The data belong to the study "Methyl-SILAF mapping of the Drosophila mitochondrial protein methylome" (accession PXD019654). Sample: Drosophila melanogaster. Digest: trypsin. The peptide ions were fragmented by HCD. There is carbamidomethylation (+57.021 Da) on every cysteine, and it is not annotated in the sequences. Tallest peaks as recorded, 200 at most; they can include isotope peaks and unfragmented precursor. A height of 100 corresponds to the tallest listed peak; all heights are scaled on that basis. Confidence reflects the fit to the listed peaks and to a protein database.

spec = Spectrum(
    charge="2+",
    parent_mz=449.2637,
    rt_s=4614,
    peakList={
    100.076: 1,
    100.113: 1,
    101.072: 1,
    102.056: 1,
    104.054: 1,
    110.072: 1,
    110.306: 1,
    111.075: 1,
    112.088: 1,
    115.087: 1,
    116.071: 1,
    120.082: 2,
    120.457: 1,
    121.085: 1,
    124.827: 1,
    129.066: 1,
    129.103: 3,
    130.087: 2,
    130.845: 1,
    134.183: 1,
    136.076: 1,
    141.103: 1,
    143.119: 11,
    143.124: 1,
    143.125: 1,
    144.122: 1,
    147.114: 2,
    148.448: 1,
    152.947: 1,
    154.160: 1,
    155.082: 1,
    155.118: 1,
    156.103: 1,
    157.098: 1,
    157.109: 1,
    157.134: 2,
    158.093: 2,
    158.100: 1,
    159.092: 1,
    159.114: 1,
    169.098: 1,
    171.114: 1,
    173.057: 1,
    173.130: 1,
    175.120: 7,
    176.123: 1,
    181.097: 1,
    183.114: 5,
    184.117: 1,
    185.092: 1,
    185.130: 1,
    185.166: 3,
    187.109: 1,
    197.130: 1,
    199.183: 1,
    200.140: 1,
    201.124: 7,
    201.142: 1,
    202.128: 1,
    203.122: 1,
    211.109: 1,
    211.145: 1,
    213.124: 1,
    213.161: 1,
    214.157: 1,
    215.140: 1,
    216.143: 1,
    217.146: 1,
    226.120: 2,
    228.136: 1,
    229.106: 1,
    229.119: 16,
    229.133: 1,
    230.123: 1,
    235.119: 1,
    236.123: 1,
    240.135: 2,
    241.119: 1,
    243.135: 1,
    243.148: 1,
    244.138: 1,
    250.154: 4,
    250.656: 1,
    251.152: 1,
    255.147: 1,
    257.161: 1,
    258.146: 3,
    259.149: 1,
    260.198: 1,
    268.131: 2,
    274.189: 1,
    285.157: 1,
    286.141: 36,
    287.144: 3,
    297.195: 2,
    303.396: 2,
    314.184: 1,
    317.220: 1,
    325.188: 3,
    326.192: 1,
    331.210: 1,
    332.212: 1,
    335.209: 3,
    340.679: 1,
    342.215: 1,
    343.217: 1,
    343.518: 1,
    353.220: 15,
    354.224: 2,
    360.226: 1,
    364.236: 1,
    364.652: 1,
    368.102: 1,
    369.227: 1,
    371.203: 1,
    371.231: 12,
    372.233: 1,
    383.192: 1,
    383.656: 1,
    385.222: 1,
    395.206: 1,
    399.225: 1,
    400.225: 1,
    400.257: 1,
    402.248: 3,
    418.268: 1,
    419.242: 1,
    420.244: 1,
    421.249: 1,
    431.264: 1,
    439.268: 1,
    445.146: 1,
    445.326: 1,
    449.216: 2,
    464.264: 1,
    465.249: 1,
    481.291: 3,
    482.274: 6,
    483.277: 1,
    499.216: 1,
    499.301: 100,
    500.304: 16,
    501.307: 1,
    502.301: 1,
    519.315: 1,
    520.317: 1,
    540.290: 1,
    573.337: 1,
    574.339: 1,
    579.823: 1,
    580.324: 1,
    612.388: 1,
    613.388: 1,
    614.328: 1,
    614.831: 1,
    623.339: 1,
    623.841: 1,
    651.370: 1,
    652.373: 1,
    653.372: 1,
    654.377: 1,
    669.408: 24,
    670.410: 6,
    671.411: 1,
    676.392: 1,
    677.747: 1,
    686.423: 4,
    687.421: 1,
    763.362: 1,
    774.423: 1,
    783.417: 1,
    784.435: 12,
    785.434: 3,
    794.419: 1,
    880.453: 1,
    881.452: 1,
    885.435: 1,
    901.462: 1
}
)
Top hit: LDGIPAGVR
How sure: confident
Elemental formula: C39H68N12O12
Mass error: +5.4 ppm
Share of listed intensity explained: 75%
Source protein: Su(P) protein (mPges2, O77287)
Position in protein: 101-109
Explained peaks: [(101.072, "int AG-CO"), (112.088, "Imm-R-NH3"), (129.066, "int AG"), (129.103, "int GV-CO"), (141.103, "int PA-CO"), (143.119, "int GI-CO"), (144.122, "int GI-CO isotope"), (157.098, "int GV"), (157.109, "y1-H2O"), (158.093, "y1-NH3"), (169.098, "int PA"), (171.114, "int GI"), (173.057, "int DG"), (175.120, "y1"), (176.123, "y1 isotope"), (201.124, "a2"), (202.128, "a2 isotope"), (211.109, "b2-H2O"), (211.145, "int IP"), (226.120, "int PAG"), (228.136, "int AGV"), (229.119, "b2"), (230.123, "b2 isotope"), (250.154, "y5 2+"), (250.656, "y5 2+ isotope"), (257.161, "y2-NH3"), (258.146, "a3"), (259.149, "a3 isotope"), (268.131, "b3-H2O"), (274.189, "y2"), (286.141, "b3"), (287.144, "b3 isotope"), (314.184, "y3-NH3"), (325.188, "int PAGV"), (326.192, "int PAGV isotope"), (331.210, "y3"), (332.212, "y3 isotope"), (335.209, "y7 2+"), (371.231, "a4"), (372.233, "a4 isotope"), (383.192, "int DGIP"), (385.222, "y4-NH3"), (399.225, "b4"), (400.225, "b4 isotope"), (402.248, "y4"), (482.274, "y5-NH3"), (483.277, "y5-NH3 isotope"), (499.301, "y5"), (500.304, "y5 isotope"), (501.307, "y5 2nd isotope"), (612.388, "y6"), (613.388, "y6 isotope"), (669.408, "y7"), (670.410, "y7 isotope"), (671.411, "y7 2nd isotope"), (784.435, "y8"), (785.434, "y8 isotope")]
Looks chimeric with: IVLAAAGGVK (2+, m/z 449.79): y1 147.114, b2 213.161, y4 360.226, y5 431.264, y6 502.301, y7 573.337, y8 686.423